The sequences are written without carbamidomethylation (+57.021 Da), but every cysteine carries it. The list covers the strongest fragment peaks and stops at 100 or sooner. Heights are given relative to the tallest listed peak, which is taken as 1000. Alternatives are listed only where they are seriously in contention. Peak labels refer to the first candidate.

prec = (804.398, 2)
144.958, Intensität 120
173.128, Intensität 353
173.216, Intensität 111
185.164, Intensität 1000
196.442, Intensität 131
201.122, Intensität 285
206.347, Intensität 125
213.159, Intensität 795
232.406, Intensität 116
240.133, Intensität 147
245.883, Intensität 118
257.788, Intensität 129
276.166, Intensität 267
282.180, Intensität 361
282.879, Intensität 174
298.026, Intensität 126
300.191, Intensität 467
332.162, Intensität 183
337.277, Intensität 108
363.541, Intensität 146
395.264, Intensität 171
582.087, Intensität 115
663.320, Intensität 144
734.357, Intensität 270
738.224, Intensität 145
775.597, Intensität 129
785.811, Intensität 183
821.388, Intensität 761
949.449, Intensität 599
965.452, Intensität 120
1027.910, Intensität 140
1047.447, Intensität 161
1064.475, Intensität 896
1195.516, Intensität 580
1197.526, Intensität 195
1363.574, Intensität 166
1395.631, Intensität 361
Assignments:
ion	m/z
y8	949.449
y9 +D	1064.475
b2 +VT	201.122
b3 +V	300.191
y9-NH3	1047.447
b3-H2O	282.180
a2	173.128
internal TVM	332.162
Best candidate: VTVMLDRVAEDM(ox)GR (highly likely)
PTMs: oxidation on M12 | Matched intensity: 32% | Protein match: MALT paracaspase 2 (malt2, A0A671VKI6) | Protein positions: 522-535 | Neutral mass: 1606.781 Da | Order taken from the database: V1-T2, M4-L5, R7-R14

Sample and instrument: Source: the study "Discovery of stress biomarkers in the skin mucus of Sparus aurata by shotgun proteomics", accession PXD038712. Source species: Sparus aurata. Recorded for this sample: material: skin mucus; treatment: hypoxia. Enzyme used for proteolysis: trypsin. The mass spectrometer was Q Exactive.